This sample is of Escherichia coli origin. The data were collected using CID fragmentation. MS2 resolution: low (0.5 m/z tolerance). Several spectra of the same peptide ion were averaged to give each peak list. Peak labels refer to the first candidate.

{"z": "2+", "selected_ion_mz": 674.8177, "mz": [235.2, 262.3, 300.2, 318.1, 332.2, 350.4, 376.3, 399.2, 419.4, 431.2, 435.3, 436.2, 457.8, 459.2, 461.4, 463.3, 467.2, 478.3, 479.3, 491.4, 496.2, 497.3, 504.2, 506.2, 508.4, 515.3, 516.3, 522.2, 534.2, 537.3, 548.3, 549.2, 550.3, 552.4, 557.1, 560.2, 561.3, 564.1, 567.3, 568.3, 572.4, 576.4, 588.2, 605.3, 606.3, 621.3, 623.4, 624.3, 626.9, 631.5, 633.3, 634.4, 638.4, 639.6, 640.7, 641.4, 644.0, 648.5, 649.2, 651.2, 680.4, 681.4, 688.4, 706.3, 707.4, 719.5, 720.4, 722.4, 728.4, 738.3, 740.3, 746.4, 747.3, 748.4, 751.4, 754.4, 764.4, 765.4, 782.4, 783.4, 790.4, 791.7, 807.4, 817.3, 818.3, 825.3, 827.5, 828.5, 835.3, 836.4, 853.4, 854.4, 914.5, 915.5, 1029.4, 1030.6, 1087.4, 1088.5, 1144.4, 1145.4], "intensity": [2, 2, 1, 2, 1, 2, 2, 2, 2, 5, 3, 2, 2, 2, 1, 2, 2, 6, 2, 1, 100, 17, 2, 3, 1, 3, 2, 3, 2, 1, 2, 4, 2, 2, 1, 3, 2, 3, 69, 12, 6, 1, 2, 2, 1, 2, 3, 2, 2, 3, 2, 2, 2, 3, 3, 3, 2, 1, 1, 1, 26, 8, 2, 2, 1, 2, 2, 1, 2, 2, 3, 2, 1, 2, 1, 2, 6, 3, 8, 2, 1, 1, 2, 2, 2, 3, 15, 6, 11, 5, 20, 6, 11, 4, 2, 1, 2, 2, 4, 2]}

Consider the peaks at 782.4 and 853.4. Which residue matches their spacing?
The residue matching the gap of 71.0 is alanine (A), residue mass 71.0.

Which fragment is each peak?
399.2 y3+ +HSR | 496.2 y4+ +P | 567.3 y5+ +A | 680.4 y6+ +L | 827.5 y7+ +F | 914.5 y8+ +S | 515.3 y9++ +D | 435.3 b4+ | 522.2 b5+ +S | 782.4 b7+ +FL | 853.4 b8+ +A | 478.3 y4-H2O+ | 504.2 b5-H2O+ | 764.4 b7-H2O+ | 835.3 b8-H2O+ | 754.4 a7+ | 497.3 y4+ 13C | 568.3 y5+ 13C | 681.4 y6+ 13C | 765.4 b7-H2O+ 13C | 783.4 b7+ 13C | 828.5 y7+ 13C | 836.4 b8-H2O+ 13C | 854.4 b8+ 13C | 915.5 y8+ 13C

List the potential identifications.
GFDDSFLAPHSR
Confidence: 0.99

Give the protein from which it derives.
Homoserine O-succinyltransferase (metAS, P07623), residues 182 to 193.

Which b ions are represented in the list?
b4, b5, b7 and b8.

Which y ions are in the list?
y3, y4, y5, y6, y7, y8 and y9.